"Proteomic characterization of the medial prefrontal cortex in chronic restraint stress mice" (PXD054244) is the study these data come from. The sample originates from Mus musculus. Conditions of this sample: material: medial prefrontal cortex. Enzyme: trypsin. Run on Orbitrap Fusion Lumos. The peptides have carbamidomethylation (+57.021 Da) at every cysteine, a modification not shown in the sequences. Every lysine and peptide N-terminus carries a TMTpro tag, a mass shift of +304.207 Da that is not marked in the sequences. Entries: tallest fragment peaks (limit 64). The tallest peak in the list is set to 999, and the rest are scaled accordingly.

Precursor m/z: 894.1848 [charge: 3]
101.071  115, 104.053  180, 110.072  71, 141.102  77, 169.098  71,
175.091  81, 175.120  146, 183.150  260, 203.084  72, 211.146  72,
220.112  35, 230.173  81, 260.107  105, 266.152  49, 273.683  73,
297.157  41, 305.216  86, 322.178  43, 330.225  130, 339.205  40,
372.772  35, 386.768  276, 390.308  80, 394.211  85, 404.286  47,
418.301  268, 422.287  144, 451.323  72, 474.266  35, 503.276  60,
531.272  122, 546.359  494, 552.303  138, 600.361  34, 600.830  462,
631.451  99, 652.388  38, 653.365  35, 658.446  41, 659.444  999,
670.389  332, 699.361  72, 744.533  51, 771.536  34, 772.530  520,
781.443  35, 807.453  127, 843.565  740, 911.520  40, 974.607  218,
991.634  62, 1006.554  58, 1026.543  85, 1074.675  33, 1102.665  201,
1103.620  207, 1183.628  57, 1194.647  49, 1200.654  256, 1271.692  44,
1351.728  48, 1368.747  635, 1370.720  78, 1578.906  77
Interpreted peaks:
175.120: y1+
474.266: y4+
670.389: y6+
807.453: y7+
1006.554: y9+
552.303: y10++
1200.654: y11+
600.830: y11++
1271.692: y12+
1368.747: y13+
418.301: b1+
546.359: b2+
659.444: b3+
772.530: b4+
843.565: b5+
974.607: b6+
1102.665: b7+
653.365: y6-NH3+
1183.628: y11-NH3+
1351.728: y13-NH3+
390.308: a1+
631.451: a3+
744.533: a4+
1074.675: a7+
141.102: int(PA-CO)
169.098: int(PA)
175.091: int(AM-CO)
183.150: int(PI-CO)
203.084: int(AM)
211.146: int(PI)
260.107: int(MQ)
266.152: int(PAP)
297.157: int(PAQ)
339.205: int(QPI)
394.211: int(PPAQ)
531.272: int(PPAQH)
101.071: Imm-Q
104.053: Imm-M
110.072: Imm-H
305.216: intact tag
Candidate: IQLIAMQPIPAPPAQHPVLADR
Estimated confidence: confident
Elemental formula: C116[13C]7H203N31[15N]2O31S
Calculated monoisotopic mass: 2679.5219 Da
Share of listed intensity explained: 80%
Cleavages seen: 16 of 21
Neutral mass: 2679.533 Da
Residues whose order the peaks leave open: P8-I9, A14-Q15, P17-V18, L19-D21